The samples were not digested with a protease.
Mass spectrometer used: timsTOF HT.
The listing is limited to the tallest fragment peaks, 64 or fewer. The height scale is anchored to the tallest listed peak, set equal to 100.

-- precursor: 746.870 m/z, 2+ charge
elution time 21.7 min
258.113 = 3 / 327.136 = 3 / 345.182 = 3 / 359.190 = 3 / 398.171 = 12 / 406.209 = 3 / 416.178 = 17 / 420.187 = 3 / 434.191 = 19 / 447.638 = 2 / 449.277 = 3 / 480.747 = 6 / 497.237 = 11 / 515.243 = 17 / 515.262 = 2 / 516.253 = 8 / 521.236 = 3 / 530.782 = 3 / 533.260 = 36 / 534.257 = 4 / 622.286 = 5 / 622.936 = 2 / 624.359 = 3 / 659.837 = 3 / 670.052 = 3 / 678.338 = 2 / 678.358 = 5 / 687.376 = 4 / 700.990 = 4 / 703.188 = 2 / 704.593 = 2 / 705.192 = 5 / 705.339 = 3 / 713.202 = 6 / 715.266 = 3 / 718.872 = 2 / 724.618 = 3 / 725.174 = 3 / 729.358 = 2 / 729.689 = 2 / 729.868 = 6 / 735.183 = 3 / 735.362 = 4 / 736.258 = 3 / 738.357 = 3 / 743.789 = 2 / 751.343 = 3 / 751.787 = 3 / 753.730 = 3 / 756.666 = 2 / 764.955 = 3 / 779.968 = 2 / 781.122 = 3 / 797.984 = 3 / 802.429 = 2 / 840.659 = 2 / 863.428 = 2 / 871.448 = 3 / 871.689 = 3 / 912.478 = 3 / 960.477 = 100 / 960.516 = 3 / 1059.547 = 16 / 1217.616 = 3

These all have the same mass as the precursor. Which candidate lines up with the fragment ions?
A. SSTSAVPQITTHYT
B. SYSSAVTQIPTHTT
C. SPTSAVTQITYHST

(A)
Matched b and y ions stand at 13 for A, 0 for B and 0 for C.

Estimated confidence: very strong, 99%
Annotation:
| m/z | ion |
|---|---|
| 258.113 | b3-18 |
| 359.190 | internal TSAV |
| 416.178 | b5-18 |
| 420.187 | y3 |
| 434.191 | b5 |
| 480.747 | y8(2+) |
| 515.243 | b6-18 |
| 521.236 | y4 |
| 533.260 | b6 |
| 622.286 | y5 |
| 659.837 | y12(2+) |
| 678.338 | b13-18(2+) |
| 678.358 | internal PQITTH |
| 735.362 | y6 |
| 738.357 | parent-17(2+) |
| 863.428 | y7 |
| 871.448 | b9 |
| 960.477 | y8 |
| 1059.547 | y9 |
| 1217.616 | y11 |